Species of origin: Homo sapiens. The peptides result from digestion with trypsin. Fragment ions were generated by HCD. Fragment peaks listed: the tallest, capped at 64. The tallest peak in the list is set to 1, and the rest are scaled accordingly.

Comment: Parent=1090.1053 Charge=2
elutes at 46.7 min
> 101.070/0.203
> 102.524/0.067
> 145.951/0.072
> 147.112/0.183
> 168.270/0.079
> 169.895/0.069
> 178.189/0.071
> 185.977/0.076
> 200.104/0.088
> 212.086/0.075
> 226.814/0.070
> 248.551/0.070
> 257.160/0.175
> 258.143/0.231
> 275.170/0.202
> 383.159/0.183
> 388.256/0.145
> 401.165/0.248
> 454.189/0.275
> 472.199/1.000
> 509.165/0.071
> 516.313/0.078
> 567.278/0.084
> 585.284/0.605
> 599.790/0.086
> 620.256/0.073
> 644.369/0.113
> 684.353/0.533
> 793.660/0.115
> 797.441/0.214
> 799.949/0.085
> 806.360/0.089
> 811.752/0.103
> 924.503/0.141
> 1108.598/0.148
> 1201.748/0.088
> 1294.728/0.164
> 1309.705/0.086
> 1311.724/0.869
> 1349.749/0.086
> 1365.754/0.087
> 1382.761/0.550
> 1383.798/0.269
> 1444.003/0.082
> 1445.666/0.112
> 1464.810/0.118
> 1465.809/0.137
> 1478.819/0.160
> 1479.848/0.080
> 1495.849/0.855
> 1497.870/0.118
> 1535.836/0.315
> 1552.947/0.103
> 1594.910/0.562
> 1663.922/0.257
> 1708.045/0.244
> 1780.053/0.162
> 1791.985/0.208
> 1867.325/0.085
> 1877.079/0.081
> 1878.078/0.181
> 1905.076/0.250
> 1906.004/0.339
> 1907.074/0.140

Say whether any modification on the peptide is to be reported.
Yes: acetylation on the N-terminus.

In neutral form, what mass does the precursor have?
The neutral mass is 2178.196 Da, from (m/z − 1.00728) × 2.

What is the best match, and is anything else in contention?
[Acetyl]-ETQALVLAPTRELAQQIQK
Est. probability: 99%

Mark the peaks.
y1 (147.112), y2 (275.170), y3 (388.256), y4 (516.313), y5 (644.369), y11 (1311.724), y12 (1382.761), y13 (1495.849), y14 (1594.910), y15 (1708.045), y17 (1907.074), b3 (401.165), b4 (472.199), b5 (585.284), b6 (684.353), b7 (797.441), b13 (1464.810), b14 (1535.836), b15 (1663.922), b16 (1791.985), b17 (1905.076), y2-H2O (257.160), y2-NH3 (258.143), y11-NH3 (1294.728), y12-NH3 (1365.754), y13-NH3 (1478.819), b3-H2O (383.159), b4-H2O (454.189), b5-H2O (567.278), int(QA) (200.104), immonium Q (101.070), b13 M+1 (1465.809)

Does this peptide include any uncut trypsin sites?
Count: 1. Location: after R11.

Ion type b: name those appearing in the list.
b3, b4, b5, b6, b7, b13, b14, b15, b16 and b17.

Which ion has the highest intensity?
What appears at m/z 472.199 is b4, namely the first 4 residues (ETQA), charge 1+.

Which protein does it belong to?
Eukaryotic initiation factor 4A-II (EIF4A2, Q14240), residues 101 to 119.